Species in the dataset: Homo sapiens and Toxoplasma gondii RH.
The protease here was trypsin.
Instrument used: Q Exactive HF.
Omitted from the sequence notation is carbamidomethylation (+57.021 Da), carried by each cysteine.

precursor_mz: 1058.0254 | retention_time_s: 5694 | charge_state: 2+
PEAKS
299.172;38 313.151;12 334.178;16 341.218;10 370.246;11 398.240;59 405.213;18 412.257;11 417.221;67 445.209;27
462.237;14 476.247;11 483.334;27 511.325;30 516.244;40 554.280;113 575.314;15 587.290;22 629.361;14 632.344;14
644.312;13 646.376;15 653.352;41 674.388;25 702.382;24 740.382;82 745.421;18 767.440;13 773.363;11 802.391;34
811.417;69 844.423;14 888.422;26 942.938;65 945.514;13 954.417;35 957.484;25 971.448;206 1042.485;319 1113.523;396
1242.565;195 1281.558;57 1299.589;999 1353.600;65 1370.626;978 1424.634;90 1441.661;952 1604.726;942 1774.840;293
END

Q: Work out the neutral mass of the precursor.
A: It is 2114.036 Da, since (m/z − 1.00728) × 2 gives that value.

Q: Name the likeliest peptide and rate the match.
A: IVQGLYAAGEAACASVHGANR (99%)

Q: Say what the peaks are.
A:
299.17 QGL internal
334.18 GLY internal
341.22 b3
370.25 a4
398.24 b4
405.21 GLYA internal
417.22 y4
462.24 QGLY internal
511.33 b5
554.28 y5
653.35 y6
674.39 b6
740.38 y7
745.42 b7
811.42 y8
942.94 y19-H2O^2
954.42 y9-NH3
971.45 y9
1042.49 y10
1113.52 y11
1242.57 y12
1299.59 y13
1353.60 y14-NH3
1370.63 y14
1424.63 y15-NH3
1441.66 y15
1604.73 y16
1774.84 y18

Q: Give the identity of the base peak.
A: The peak at m/z 1299.589 belongs to y13, i.e. the last 13 residues (GEAACASVHGANR), charge 1+.

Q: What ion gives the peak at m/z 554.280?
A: It is y5 at m/z 554.280: the last 5 residues (HGANR), charge 1+.